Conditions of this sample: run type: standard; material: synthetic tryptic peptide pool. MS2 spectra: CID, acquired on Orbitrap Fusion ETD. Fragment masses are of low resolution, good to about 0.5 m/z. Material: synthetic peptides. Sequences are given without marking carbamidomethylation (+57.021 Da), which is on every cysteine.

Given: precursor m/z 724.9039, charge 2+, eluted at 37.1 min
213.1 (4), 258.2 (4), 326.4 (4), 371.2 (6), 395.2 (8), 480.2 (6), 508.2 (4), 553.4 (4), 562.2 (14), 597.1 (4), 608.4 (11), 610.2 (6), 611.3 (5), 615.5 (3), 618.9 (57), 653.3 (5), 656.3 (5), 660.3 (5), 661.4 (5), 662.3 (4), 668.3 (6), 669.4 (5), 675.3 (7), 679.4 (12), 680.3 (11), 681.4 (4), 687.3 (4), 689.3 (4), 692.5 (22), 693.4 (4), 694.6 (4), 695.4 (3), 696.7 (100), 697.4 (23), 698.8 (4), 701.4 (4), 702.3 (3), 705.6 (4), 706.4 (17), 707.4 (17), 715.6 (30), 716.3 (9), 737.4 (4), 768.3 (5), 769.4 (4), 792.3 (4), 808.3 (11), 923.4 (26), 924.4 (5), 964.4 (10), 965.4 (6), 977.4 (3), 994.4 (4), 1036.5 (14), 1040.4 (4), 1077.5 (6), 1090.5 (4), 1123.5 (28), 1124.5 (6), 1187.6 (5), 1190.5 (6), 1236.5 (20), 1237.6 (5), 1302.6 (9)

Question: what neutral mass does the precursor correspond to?
First m/z − 1.00728, then × 2: 1447.793 Da.

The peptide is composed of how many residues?
It contains 13 residues.

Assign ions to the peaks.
{"y_4": 480.2, "y_5": 608.4, "y_6": 737.4, "y_7": 808.3, "y_8": 923.4, "y_9": 1036.5, "y_10": 1123.5, "y_10^2+": 562.2, "y_11": 1236.5, "y_11^2+": 618.9, "y_12^2+": 675.3, "b_2": 213.1, "b_3": 326.4, "b_10": 1040.4, "b_11": 1187.6, "b_12": 1302.6, "b_4-H2O": 395.2, "b_5-H2O": 508.2, "parent-H2O^2+": 715.6, "y_8 iso1": 924.4, "y_10 iso1": 1124.5, "y_11 iso1": 1237.6}

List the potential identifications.
VIISIDAEKAFDK [0.99]